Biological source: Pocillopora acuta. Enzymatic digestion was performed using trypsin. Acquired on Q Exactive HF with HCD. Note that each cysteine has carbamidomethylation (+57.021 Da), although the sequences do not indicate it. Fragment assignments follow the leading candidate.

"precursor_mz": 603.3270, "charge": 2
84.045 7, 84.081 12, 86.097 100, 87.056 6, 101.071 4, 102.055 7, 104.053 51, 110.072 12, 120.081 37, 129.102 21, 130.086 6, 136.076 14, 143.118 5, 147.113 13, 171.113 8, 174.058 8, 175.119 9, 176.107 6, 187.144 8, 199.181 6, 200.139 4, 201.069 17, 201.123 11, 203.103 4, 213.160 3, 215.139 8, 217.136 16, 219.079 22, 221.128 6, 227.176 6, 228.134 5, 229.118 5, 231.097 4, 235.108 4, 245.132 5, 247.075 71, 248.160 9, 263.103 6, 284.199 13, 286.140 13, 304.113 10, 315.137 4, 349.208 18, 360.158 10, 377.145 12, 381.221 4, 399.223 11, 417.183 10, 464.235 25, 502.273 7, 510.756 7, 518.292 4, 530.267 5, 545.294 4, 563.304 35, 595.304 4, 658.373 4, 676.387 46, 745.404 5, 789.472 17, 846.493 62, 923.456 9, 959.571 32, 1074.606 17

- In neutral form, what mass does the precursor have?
  Applying (m/z − 1.00728) × 2 yields 1204.639 Da.

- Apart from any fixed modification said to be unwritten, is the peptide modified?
  No, nothing to report.

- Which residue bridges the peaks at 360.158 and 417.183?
  Between the peaks lies a gap of 57.025, matching glycine (G), for which the residue mass is 57.021.

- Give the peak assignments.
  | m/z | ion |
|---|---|
| 147.113 | y1+ +K |
| 248.160 | y2+ +T |
| 349.208 | y3+ +T |
| 464.235 | y4+ +D |
| 563.304 | y5+ +V |
| 676.387 | y6+ +I |
| 789.472 | y7+ +L |
| 846.493 | y8+ +G |
| 959.571 | y9+ +L |
| 1074.606 | y10+ +D |
| 247.075 | b2+ +MD |
| 360.158 | b3+ +L |
| 417.183 | b4+ +G |
| 530.267 | b5+ +L |
| 129.102 | y1-H2O+ |
| 130.086 | y1-NH3+ |
| 545.294 | y5-H2O+ |
| 658.373 | y6-H2O+ |
| 219.079 | a2+ |
| 502.273 | a5+ |
| 143.118 | internal-LG-CO |
| 171.113 | internal-LG |
| 199.181 | internal-LI-CO |
| 201.123 | internal-DL-CO |
| 203.103 | internal-TT |
| 213.160 | internal-IV |
| 227.176 | internal-LI |
| 229.118 | internal-DL |
| 284.199 | internal-LGL |
| 286.140 | internal-DLG |
| 399.223 | internal-DLGL |
| 84.081 | imm(K-NH3) |
| 86.097 | imm(L/I) |
| 104.053 | imm(M) |

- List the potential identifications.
  MDLGLIVDTTK
Estimated confidence: 0.99

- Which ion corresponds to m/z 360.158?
  The peak at m/z 360.158 is the ion b3+, which here means the first 3 residues (MDL), charge 1+.

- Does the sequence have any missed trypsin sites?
  The peptide contains none.